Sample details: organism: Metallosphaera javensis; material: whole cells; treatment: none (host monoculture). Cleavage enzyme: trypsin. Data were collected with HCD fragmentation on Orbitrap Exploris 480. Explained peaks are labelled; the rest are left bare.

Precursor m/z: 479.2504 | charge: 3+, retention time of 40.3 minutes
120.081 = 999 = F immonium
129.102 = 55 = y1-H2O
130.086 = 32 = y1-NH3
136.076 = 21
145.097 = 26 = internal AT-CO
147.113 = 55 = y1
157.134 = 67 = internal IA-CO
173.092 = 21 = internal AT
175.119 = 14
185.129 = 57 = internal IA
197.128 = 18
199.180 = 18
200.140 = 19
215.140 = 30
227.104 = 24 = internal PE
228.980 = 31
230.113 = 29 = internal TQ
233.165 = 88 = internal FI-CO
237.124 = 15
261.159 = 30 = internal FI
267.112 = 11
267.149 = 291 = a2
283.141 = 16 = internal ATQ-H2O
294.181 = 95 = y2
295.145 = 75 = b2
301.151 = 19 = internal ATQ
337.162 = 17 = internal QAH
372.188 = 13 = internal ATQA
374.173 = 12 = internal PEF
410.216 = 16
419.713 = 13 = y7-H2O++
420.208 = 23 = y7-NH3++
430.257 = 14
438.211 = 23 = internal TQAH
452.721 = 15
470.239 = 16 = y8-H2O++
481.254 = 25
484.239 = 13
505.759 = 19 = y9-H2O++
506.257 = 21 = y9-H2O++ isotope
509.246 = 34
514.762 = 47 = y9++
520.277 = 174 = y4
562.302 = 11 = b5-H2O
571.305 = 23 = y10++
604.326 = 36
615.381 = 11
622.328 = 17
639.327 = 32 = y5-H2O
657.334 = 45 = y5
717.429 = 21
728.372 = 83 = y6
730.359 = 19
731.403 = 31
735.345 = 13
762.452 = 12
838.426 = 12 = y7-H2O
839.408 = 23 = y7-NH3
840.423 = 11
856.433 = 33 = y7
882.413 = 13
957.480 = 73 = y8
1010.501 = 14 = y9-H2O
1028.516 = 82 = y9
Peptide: FFIATQAHPEFK, probability 99%
Mods: none | Precursor mass error: -0.1 ppm | Intensity explained: 85%